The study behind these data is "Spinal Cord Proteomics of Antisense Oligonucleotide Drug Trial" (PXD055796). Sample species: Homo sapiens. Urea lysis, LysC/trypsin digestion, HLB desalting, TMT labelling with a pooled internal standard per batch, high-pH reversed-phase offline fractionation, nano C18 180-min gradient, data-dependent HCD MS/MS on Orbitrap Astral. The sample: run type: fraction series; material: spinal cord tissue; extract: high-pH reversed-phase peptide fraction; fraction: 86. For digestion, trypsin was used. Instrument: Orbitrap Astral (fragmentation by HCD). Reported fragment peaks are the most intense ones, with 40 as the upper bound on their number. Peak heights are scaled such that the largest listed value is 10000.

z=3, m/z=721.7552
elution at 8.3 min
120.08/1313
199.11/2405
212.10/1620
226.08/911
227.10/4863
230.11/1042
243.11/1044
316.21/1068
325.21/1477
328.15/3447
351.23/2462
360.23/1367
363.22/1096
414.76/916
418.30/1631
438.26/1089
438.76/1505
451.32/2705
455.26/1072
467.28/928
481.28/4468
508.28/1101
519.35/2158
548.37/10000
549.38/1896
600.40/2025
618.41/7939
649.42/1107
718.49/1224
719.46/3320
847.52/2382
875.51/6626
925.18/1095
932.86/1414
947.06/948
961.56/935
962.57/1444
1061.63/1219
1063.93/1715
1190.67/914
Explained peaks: y1 451.32, y2 548.37, y3 649.42, y3(2+) 325.21, y5 875.51, y5(2+) 438.26, b1 418.30, b2 519.35, b3 618.41, b4 719.46, b5 847.52, b6 961.56, y3-H2O(2+) 316.21, b3-H2O 600.40, int TP 199.11, int TQ-H2O 212.10, int PE 227.10, int TQ 230.11, int QN 243.11, int PET 328.15
Call: [+304.2071]-LTVTQNVEVPETPK[+304.2071]
Confidence: confident
Competing matches: nothing close
Mods: a TMTpro tag on the N-terminus and a TMTpro tag on K14; Monoisotopic mass: 2162.2444 Da; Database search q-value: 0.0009; Organism: Homo sapiens; Precursor neutral mass: 2162.244 Da; Peptide ends: one end was not made by the enzyme; Stretches of unproven order: V7-V9, P10-E11